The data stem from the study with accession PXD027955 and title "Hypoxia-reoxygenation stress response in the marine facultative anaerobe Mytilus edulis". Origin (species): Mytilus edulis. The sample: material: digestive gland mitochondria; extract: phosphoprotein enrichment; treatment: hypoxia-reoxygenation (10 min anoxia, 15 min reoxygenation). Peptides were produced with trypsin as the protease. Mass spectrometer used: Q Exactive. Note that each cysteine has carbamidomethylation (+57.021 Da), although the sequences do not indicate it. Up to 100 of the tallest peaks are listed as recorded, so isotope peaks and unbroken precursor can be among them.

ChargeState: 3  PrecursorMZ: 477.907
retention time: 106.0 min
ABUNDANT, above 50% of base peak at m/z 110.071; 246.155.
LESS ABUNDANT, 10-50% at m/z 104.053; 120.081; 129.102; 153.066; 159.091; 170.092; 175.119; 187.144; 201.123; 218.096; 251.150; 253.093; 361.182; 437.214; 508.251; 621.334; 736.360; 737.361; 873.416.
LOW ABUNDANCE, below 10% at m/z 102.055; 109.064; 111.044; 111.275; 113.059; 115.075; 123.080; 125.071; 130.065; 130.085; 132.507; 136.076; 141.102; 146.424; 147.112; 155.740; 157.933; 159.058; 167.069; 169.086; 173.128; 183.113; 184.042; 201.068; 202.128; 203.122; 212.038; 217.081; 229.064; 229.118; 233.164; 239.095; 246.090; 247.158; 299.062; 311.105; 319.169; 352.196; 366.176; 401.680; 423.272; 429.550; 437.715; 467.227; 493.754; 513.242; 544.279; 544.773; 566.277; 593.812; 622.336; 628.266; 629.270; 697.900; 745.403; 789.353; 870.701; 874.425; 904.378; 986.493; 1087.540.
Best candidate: NMVTLHDLFDAR
Assignment confidence: 99%
Modified residues: none
Formula: C62H98N18O19S
Calculated monoisotopic mass: 1430.6976 Da
Intensity explained: 67%
Bonds covered: 10 of 11
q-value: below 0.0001
Protein match: RP-S2 (MEDL_49016, A0A8S3TYX1)
Organism: Mytilus edulis
Precursor neutral mass: 1430.699 Da
Order not shown by the fragments: N1-M2
Marked peaks: Imm-M (104.053); Imm-H (110.071); Imm-F (120.081); int(VT-CO) (173.128); y1+ (175.119); int(VT-H2O) (183.113); int(VT) (201.123); int(VT) isotope (202.128); a2+ (218.096); b2-NH3+ (229.064); int(DL) (229.118); b2+ (246.090); y2+ (246.155); y2+ isotope (247.158); int(LH) (251.150); int(HD) (253.093); int(TLH) (352.196); y3+ (361.182); int(LHD) (366.176); y7++ (437.214); y7++ isotope (437.715); int(TLHD) (467.227); y8++ (493.754); y4+ (508.251); int(HDLF) (513.242); y9++ (544.279); y10++ (593.812); y5+ (621.334); y5+ isotope (622.336); y6+ (736.360); y6+ isotope (737.361); y7+ (873.416); y7+ isotope (874.425)